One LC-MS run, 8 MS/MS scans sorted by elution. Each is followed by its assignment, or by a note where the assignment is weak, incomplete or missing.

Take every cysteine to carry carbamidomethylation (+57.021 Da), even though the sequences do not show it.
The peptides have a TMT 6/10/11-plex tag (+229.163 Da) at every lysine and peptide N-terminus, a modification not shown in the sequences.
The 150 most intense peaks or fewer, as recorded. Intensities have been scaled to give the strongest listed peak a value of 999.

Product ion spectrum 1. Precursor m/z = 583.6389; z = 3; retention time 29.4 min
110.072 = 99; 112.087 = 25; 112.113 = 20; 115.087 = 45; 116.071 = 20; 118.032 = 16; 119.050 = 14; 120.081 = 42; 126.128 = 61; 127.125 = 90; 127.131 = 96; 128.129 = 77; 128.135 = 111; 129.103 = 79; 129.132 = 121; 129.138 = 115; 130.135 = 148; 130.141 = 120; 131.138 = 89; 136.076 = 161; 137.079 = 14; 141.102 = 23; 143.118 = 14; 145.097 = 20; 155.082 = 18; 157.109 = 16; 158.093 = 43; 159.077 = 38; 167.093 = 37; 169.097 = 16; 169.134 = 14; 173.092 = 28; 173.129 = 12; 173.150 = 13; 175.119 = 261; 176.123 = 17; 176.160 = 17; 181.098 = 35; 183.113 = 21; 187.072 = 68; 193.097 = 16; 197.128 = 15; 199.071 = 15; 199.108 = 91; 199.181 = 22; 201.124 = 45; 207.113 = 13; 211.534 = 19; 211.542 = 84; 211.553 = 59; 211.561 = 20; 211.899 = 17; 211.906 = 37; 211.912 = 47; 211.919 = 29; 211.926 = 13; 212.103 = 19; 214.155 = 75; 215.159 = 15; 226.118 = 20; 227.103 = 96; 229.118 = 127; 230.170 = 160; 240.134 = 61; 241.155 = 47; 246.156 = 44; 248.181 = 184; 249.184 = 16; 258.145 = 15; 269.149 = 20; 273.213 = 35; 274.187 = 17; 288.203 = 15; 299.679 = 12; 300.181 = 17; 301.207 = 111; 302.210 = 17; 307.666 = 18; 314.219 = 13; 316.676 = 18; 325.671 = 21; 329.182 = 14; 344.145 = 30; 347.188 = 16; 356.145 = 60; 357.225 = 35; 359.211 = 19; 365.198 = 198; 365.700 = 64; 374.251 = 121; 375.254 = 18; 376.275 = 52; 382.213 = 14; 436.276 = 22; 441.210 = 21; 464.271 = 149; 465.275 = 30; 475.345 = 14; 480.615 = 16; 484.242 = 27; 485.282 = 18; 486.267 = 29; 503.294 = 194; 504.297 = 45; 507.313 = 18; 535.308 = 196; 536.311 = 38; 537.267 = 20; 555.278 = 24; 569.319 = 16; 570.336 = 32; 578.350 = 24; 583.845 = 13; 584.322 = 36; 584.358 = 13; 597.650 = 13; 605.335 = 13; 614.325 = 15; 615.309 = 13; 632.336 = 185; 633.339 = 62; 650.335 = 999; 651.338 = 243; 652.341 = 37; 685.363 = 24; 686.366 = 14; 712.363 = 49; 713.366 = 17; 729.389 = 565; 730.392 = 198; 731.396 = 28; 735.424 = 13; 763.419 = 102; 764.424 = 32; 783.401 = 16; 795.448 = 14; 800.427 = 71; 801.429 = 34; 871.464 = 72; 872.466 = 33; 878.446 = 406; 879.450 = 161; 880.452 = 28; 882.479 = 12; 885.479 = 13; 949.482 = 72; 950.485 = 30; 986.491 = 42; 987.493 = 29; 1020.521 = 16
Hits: no reliable match
Measured neutral mass: 1747.895 Da

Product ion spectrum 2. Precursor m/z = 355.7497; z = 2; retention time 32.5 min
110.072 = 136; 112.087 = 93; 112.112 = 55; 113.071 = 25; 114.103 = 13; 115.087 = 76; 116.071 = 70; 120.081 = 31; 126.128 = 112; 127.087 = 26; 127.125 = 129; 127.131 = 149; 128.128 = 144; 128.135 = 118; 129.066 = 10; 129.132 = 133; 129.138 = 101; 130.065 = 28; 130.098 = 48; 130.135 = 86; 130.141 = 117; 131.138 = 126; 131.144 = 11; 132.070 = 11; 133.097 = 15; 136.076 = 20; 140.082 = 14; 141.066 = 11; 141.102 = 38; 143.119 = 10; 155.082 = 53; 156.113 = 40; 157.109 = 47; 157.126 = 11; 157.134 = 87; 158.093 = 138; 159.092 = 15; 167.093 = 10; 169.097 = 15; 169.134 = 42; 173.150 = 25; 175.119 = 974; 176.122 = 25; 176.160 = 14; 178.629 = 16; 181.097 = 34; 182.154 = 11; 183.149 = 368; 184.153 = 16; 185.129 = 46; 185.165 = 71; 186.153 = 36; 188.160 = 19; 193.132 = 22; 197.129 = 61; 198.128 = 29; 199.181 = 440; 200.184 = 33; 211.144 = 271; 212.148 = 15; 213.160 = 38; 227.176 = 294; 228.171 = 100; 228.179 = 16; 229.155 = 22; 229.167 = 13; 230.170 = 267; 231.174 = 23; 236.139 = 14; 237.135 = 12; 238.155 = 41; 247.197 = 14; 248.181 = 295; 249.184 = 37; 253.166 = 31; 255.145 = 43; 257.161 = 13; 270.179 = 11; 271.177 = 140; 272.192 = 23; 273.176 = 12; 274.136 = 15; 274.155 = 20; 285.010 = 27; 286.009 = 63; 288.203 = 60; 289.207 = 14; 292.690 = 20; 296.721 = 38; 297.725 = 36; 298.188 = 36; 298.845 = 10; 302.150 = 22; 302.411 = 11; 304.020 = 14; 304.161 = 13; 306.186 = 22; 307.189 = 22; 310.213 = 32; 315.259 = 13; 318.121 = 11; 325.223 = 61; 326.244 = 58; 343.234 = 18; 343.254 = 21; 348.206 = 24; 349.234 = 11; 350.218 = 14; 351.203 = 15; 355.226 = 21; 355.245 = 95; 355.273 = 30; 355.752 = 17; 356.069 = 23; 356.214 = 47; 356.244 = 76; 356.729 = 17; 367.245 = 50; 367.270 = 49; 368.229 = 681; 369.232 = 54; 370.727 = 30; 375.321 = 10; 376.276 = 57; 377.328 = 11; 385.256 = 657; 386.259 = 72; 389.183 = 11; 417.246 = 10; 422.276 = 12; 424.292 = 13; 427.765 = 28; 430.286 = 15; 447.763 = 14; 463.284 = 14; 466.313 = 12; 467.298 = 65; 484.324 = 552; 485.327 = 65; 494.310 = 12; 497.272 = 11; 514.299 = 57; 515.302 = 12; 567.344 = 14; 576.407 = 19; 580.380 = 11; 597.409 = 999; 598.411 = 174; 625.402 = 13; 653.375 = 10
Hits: unassigned
Measured neutral mass: 709.485 Da

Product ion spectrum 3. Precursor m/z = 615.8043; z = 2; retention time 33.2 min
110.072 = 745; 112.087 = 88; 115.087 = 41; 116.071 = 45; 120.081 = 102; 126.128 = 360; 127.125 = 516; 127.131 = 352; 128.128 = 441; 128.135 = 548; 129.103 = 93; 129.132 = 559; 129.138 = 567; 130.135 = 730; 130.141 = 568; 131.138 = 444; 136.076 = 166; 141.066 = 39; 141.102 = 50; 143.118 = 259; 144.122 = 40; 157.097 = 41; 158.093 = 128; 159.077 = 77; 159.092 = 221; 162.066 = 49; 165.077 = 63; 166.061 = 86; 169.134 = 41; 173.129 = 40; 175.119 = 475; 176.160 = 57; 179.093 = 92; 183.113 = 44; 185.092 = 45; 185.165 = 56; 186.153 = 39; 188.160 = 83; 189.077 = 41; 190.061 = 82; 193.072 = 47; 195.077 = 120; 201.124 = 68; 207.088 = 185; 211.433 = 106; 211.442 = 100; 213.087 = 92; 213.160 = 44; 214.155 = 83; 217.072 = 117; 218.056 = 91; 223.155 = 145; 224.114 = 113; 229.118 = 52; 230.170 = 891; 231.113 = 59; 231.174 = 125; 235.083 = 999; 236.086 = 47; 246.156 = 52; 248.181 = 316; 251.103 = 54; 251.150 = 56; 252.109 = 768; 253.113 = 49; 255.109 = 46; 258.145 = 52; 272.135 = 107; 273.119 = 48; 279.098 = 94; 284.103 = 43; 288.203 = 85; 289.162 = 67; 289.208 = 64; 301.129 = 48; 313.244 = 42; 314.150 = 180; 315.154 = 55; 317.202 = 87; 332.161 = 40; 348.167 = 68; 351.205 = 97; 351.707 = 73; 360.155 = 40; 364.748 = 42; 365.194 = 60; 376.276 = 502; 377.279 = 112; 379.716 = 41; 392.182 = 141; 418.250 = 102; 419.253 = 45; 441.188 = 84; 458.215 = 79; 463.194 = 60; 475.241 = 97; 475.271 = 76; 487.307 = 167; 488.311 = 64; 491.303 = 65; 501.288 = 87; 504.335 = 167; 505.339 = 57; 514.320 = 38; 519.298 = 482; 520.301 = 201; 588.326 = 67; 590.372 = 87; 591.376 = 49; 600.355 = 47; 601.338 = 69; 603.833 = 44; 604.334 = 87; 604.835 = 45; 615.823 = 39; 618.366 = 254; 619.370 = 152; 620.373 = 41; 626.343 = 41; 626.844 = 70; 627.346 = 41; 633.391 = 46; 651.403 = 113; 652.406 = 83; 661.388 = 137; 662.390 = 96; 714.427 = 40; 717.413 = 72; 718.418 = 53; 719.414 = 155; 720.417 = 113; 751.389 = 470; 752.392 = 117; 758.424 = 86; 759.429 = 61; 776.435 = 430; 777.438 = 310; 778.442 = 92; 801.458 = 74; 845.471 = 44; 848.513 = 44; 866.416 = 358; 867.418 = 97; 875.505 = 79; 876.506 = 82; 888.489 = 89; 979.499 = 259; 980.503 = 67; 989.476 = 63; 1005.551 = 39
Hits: no peptide assigned
Measured neutral mass: 1229.594 Da

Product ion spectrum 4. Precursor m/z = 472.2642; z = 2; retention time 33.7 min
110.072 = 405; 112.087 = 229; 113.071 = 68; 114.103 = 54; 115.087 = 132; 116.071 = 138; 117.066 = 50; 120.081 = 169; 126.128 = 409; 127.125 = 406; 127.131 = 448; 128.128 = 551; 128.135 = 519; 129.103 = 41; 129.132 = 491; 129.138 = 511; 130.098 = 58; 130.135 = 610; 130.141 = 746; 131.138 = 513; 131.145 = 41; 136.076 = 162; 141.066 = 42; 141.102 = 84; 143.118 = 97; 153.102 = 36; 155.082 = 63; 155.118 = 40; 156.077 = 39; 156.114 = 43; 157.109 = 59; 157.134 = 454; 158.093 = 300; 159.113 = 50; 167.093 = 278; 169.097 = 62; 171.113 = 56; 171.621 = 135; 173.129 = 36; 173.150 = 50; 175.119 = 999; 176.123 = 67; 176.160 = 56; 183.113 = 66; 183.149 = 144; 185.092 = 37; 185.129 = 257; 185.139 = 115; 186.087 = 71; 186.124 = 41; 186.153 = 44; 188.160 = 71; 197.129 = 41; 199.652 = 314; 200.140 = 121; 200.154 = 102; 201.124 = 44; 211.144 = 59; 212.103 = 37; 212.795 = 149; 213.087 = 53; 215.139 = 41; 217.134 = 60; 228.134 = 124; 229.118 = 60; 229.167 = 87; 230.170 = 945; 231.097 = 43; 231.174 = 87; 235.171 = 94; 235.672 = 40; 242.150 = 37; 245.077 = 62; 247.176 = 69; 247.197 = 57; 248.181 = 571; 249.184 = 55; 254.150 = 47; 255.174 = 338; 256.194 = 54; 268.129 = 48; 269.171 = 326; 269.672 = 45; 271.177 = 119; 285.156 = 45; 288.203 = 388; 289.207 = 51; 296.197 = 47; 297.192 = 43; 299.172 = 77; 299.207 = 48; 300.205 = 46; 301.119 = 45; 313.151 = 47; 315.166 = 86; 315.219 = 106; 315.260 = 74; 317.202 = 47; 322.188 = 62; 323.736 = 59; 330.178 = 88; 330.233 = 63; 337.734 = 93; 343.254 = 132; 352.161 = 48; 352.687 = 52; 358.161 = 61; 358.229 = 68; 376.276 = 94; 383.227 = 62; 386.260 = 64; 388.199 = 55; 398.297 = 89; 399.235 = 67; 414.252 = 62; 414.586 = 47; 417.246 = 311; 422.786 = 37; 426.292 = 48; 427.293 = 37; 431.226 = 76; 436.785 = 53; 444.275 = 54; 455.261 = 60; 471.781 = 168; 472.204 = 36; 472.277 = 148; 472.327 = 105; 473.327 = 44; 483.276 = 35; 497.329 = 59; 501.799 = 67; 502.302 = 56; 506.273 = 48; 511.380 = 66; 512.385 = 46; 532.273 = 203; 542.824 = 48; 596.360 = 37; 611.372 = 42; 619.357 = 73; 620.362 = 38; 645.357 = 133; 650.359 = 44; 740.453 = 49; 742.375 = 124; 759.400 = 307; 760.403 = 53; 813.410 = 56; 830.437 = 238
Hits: no confident match
Measured neutral mass: 942.514 Da

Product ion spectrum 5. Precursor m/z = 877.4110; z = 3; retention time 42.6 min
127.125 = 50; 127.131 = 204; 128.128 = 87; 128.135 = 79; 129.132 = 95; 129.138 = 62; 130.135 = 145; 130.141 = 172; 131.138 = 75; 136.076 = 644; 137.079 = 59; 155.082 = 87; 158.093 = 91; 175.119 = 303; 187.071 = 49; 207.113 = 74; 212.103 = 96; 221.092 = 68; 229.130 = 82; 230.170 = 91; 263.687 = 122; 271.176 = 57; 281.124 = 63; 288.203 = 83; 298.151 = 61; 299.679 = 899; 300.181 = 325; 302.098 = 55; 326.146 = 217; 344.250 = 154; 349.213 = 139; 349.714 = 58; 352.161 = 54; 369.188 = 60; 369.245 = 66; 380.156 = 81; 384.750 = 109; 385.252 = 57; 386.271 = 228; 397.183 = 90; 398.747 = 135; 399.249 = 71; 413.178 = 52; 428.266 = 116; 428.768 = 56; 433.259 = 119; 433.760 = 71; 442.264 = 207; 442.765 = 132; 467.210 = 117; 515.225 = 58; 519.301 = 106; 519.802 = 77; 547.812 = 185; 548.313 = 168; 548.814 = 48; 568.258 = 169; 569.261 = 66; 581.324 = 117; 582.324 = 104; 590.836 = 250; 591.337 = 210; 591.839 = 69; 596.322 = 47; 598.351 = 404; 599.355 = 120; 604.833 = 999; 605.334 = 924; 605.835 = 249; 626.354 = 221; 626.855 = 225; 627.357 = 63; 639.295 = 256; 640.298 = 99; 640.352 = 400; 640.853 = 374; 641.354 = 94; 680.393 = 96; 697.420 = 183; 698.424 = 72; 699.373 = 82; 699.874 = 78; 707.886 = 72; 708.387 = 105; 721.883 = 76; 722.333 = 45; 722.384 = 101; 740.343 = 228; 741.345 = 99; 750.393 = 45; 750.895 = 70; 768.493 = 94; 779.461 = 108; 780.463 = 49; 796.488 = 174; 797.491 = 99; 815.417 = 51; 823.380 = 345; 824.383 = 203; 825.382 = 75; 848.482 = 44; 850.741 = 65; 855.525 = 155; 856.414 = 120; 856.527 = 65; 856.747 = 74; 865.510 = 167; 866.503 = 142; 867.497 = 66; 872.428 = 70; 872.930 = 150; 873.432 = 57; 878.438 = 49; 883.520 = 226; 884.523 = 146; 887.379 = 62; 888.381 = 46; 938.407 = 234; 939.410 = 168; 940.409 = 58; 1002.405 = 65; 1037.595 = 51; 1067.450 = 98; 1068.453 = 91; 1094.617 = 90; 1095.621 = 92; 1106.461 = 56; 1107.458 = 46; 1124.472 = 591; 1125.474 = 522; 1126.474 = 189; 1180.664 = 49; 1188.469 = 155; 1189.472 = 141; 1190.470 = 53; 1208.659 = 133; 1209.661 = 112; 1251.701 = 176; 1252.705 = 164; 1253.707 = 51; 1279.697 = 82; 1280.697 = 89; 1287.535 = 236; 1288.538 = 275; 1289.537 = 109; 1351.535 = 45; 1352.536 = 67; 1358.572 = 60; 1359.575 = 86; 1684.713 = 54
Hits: no peptide assigned
Measured neutral mass: 2629.211 Da

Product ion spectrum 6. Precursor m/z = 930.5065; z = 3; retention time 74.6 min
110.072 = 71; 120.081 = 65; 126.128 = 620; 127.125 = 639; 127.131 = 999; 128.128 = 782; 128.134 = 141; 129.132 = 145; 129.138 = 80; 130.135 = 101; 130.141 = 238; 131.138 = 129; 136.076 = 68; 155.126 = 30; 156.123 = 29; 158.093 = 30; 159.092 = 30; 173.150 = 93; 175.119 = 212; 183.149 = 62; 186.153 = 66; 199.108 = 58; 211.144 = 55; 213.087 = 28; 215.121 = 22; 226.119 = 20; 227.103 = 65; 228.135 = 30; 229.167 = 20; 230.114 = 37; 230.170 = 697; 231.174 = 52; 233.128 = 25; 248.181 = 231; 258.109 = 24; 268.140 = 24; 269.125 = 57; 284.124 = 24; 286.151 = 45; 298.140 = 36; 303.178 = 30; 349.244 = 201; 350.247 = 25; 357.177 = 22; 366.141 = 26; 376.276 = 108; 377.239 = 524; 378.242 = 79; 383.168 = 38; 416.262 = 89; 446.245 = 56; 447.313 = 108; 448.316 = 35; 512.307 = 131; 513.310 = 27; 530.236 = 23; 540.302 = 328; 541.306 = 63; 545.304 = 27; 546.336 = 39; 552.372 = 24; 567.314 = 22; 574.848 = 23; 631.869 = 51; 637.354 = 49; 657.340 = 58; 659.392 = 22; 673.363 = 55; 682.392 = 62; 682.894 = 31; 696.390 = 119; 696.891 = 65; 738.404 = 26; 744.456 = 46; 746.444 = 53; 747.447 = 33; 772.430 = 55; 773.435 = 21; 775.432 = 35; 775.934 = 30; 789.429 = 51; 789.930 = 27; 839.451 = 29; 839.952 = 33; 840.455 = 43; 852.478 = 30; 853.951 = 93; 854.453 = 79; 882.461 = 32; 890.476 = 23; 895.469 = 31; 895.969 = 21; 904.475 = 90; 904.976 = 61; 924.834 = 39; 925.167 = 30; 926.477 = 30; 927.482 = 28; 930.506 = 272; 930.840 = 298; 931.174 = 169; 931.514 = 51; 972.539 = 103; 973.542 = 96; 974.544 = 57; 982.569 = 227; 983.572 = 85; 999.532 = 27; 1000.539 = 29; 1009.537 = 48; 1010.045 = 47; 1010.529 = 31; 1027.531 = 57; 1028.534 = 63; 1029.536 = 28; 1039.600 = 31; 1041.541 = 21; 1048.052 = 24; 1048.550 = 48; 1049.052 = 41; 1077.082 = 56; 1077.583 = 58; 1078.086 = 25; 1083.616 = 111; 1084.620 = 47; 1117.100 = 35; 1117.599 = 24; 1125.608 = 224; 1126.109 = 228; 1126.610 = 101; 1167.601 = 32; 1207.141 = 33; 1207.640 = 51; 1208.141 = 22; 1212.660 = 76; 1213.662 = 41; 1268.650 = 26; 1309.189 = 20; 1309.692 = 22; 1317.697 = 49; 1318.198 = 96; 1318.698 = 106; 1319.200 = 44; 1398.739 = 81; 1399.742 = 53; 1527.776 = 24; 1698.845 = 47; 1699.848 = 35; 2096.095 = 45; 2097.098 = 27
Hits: not identified
Measured neutral mass: 2788.498 Da

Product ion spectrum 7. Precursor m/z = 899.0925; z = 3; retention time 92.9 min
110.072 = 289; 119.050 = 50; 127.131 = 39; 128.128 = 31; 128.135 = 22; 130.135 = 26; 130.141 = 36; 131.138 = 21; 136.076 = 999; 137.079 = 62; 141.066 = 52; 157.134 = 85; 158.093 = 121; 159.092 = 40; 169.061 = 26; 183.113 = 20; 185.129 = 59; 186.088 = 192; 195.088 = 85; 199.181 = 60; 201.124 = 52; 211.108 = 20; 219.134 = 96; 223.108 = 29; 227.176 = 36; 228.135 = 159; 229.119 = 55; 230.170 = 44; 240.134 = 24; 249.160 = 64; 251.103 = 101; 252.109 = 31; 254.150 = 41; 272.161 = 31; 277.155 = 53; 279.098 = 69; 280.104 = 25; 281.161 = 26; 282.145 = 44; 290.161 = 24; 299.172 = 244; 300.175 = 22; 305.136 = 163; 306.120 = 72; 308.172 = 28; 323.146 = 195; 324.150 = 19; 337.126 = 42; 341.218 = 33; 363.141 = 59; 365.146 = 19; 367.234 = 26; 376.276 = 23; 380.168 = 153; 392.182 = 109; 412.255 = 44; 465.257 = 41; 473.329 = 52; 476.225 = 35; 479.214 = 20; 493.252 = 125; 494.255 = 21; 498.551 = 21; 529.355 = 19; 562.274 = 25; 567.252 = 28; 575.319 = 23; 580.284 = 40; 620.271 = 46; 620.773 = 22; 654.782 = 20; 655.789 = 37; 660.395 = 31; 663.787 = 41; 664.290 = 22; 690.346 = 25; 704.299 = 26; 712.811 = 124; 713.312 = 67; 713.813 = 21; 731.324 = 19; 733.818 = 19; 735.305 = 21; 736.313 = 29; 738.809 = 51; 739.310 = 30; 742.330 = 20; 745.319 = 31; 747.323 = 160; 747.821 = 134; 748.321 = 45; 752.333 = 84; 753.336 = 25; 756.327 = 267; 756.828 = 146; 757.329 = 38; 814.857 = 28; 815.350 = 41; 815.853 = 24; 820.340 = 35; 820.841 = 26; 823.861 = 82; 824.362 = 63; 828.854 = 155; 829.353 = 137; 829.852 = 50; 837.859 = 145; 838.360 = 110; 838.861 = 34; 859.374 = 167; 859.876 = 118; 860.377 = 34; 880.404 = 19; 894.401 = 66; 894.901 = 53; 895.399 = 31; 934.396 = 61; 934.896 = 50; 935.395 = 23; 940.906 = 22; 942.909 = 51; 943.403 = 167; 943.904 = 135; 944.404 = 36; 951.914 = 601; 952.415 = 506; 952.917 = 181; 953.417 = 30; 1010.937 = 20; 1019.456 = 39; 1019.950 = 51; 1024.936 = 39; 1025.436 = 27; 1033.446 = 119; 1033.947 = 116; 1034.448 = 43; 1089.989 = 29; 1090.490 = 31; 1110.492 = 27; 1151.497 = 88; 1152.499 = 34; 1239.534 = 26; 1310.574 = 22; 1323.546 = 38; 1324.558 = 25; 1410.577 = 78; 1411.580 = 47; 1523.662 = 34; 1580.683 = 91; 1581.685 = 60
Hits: no peptide assigned
Measured neutral mass: 2694.256 Da

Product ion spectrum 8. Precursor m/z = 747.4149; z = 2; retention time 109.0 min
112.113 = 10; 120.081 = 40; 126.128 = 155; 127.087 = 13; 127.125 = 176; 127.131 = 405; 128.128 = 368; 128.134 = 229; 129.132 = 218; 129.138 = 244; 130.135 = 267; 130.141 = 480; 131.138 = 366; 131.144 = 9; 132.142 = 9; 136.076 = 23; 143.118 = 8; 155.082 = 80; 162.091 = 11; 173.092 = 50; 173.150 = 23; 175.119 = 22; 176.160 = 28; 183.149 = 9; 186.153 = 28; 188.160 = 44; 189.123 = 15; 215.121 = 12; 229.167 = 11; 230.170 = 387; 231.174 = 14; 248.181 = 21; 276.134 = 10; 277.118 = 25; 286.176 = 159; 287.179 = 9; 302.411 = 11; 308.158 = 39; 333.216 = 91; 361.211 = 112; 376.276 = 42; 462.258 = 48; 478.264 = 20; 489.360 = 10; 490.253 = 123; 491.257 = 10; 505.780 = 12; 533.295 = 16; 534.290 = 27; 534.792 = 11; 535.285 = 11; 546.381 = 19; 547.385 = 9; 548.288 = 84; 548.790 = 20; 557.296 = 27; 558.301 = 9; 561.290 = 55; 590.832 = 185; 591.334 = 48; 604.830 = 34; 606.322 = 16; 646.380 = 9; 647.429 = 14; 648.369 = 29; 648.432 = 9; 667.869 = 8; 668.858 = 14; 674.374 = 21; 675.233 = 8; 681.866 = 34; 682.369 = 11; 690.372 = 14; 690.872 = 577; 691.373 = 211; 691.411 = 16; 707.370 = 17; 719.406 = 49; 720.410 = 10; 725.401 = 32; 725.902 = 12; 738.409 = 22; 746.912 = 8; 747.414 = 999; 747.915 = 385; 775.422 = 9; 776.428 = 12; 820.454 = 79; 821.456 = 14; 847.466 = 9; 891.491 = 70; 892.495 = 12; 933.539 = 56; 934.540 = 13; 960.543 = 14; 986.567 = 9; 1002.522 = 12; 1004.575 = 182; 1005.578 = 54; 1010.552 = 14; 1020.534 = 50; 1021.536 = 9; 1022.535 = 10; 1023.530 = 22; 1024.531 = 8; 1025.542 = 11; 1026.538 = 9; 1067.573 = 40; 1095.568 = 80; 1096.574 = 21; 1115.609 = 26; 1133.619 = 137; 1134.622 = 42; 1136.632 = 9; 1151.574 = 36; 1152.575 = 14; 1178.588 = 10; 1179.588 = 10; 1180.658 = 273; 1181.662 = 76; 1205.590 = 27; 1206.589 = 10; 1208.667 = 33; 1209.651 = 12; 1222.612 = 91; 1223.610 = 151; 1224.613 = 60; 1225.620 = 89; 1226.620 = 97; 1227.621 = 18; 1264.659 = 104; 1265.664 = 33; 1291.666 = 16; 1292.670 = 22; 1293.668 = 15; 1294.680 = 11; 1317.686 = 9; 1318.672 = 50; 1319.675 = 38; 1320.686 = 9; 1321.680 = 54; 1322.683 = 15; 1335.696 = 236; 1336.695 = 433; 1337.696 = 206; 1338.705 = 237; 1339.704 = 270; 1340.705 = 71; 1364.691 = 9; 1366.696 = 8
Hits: none found
Measured neutral mass: 1492.815 Da

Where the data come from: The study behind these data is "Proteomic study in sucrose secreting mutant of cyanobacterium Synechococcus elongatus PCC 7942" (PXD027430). The specimen is from Synechococcus elongatus PCC 7942 = FACHB-805. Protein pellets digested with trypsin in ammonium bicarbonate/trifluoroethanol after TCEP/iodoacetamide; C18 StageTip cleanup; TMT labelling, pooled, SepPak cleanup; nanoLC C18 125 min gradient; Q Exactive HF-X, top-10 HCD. Sample details: strain: PCC 7942. Proteins were proteolysed with trypsin.